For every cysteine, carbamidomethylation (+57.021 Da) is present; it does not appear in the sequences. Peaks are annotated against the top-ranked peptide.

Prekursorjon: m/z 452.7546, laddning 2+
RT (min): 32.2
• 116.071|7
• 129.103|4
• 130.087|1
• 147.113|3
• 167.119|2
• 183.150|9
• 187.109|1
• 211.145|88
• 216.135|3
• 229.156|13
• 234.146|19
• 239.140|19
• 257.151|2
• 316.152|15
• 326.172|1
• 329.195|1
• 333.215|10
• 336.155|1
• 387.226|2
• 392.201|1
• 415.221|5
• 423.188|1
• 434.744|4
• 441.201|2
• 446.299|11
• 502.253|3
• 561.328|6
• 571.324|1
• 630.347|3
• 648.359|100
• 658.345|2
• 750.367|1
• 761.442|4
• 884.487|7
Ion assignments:
147.11	y1 +K
234.15	y2 +S
333.22	y3 +V
446.30	y4 +I
561.33	y5 +D
648.36	y6 +S
761.44	y7 +L
257.15	b2 +(+42.01)-TL
129.10	y1-H2O
130.09	y1-NH3
216.14	y2-H2O
630.35	y6-H2O
239.14	b2-H2O
326.17	b3-H2O
441.20	b4-H2O
116.07	a1
229.16	a2
187.11	int. VS
316.15	int. LSD
415.22	int. SDIV
Ranking: {"(+42.01)-TLSDIVSK": "near certain"}
Chemical formula: C39H69N9O15
Theoretical neutral mass: 903.4913 Da
Precursor mass error: +3.7 ppm
Bonds covered: 7 of 7
Order not fixed by the main ion series: none

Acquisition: Material from Homo sapiens was analysed. The digestion used trypsin. How were the ions fragmented? By HCD.